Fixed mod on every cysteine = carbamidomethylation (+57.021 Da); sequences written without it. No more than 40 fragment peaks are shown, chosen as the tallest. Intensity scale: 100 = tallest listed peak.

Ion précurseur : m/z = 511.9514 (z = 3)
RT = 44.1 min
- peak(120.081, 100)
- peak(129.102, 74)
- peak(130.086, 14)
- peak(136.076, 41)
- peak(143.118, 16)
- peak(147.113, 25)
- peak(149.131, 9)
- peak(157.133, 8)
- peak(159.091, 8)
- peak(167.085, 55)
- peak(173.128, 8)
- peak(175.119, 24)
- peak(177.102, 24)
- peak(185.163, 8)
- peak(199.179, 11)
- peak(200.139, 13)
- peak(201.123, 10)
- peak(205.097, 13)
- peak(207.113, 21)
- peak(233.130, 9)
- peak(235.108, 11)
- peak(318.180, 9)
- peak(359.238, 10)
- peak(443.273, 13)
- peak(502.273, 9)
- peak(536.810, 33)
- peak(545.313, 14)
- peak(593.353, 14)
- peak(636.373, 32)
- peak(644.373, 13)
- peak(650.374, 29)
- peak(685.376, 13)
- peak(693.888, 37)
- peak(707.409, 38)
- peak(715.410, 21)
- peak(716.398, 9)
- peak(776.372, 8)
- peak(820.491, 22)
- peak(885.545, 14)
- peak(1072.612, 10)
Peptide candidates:
#1 FSNISAAKAVADAIR - 0.99
Formula: C67H112N20O21
Calculated monoisotopic mass: 1532.8311 Da
Bond coverage: 8 of 14
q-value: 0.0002
Residues the ladder does not order: S5-K8, V10-D12, A13-I14
Fragment annotation:
- peak(120.081, 100) [immonium F]
- peak(129.102, 74) [unassigned]
- peak(130.086, 14) [unassigned]
- peak(136.076, 41) [unassigned]
- peak(143.118, 16) [unassigned]
- peak(147.113, 25) [unassigned]
- peak(149.131, 9) [unassigned]
- peak(157.133, 8) [unassigned]
- peak(159.091, 8) [unassigned]
- peak(167.085, 55) [unassigned]
- peak(173.128, 8) [internal-IS-CO]
- peak(175.119, 24) [y1]
- peak(177.102, 24) [unassigned]
- peak(185.163, 8) [unassigned]
- peak(199.179, 11) [unassigned]
- peak(200.139, 13) [internal-AK]
- peak(201.123, 10) [internal-IS]
- peak(205.097, 13) [unassigned]
- peak(207.113, 21) [a2]
- peak(233.130, 9) [unassigned]
- peak(235.108, 11) [b2]
- peak(318.180, 9) [unassigned]
- peak(359.238, 10) [y3]
- peak(443.273, 13) [unassigned]
- peak(502.273, 9) [unassigned]
- peak(536.810, 33) [y11++]
- peak(545.313, 14) [unassigned]
- peak(593.353, 14) [y12++]
- peak(636.373, 32) [unassigned]
- peak(644.373, 13) [y6]
- peak(650.374, 29) [y13++]
- peak(685.376, 13) [y14-NH3++]
- peak(693.888, 37) [y14++]
- peak(707.409, 38) [unassigned]
- peak(715.410, 21) [y7]
- peak(716.398, 9) [unassigned]
- peak(776.372, 8) [unassigned]
- peak(820.491, 22) [unassigned]
- peak(885.545, 14) [unassigned]
- peak(1072.612, 10) [y11]

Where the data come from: Taxonomy: Homo sapiens. Digest: trypsin. Spectra were acquired by HCD fragmentation; the instrument was Orbitrap Fusion Lumos.